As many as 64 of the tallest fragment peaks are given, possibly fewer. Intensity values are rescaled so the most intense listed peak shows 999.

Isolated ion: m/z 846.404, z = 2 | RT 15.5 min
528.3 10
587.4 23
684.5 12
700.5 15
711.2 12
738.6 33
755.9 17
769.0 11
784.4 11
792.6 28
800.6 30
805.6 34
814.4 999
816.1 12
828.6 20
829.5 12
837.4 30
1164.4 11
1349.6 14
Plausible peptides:
#1 [TMT6plex]-IGQGHC[Carbamidomethyl]VSGM[Oxidation]GMGR (prob. 30%)
#2 [TMT6plex]-IGQGHC[Carbamidomethyl]VSGMGM[Oxidation]GR (prob. 25%)
#3 something unlisted (prob. 45%)
Marked peaks for the first candidate: b3 at 528.3 | precursor-H2O(2+) at 837.4

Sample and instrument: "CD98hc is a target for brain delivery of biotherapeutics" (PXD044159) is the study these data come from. The origin of the sample is Homo sapiens. The proteins were cleaved with trypsin. Measured on Orbitrap Fusion (CID). The fragment scans are low resolution (about ±0.5 m/z).